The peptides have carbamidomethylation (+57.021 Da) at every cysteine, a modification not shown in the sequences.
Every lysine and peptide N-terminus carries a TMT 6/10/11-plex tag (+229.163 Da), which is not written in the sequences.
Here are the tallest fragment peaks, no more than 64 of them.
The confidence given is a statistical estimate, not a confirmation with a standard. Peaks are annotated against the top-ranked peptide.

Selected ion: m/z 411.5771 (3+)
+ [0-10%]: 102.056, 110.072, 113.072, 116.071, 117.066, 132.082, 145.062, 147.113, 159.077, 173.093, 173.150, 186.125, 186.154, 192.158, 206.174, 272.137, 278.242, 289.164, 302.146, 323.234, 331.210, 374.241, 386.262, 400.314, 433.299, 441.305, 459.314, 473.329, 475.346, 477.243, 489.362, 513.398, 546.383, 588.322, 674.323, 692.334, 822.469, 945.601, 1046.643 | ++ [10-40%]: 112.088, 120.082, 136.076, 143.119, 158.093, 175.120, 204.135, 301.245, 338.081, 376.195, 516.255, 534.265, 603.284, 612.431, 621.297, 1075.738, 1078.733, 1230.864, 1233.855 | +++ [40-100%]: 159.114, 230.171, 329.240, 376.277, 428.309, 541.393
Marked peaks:
  175.12 y1 +R
  289.16 y2 +N
  376.20 y3 +S
  477.24 y4 +T
  534.27 y5 +G
  621.30 y6 +S
  692.33 y7 +A
  329.24 b1 +V
  428.31 b2 +V
  541.39 b3 +I
  612.43 b4 +A
  158.09 y1-NH3
  272.14 y2-NH3
  516.26 y5-H2O
  603.28 y6-H2O
  302.15 y6-H2O^2
  674.32 y7-H2O
  301.25 a1
  400.31 a2
  513.40 a3
  117.07 int SG-CO
  145.06 int SG
  159.08 int AS
  112.09 R-NH3 immonium
  230.17 whole tag
Suggested sequence: VVIASGTSNR
ID confidence: 0.99
Chemical formula: C49[13C]4H94N15[15N]O17
Monoisotopic mass: 1231.7087 Da
Matched intensity: 56%
From protein: Ribosomal silencing factor RsfS (rsfS, Q0KD63)
Residues whose order the peaks leave open: none

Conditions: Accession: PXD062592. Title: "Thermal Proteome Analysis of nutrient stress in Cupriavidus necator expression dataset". Organism of origin: Cupriavidus necator H16. Conditions of this sample: strain: H16; material: cells. The digesting enzyme was trypsin. MS/MS acquired on Q Exactive. Peaks come from MaxQuant's processed lists, in which most multiply charged fragments are given as 1+.